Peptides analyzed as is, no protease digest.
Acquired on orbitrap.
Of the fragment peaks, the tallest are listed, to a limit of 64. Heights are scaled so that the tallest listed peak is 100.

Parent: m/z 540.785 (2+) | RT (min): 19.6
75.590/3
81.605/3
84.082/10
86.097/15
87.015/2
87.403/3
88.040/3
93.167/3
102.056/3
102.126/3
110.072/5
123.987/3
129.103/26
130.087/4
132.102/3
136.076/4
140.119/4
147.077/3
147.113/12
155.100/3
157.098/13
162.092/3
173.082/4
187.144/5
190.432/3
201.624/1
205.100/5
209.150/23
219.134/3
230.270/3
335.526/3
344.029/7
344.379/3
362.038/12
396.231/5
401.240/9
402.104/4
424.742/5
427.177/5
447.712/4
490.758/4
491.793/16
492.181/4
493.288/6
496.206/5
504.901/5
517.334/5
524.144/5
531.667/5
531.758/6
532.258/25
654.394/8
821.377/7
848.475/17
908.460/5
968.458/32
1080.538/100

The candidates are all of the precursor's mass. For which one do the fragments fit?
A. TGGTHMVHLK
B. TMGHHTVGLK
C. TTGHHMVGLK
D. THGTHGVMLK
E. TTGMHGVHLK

TMGHHTVGLK, candidate B. The number of matched b and y ions is 2 for A, 8 for B, 2 for C, 2 for D and 2 for E.

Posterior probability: 99%
Ion assignments: 129.103 = y1-H2O | 848.475 = y8 | 86.097 = L/I immonium | 147.113 = y1 | 84.082 = K-NH3 immonium | 654.394 = y6 | 821.377 = b8 | 424.742 = y8++ | 205.100 = a2 | 396.231 = y7++ | 427.177 = b4 | 110.072 = H immonium | 517.334 = y5 | 130.087 = y1-NH3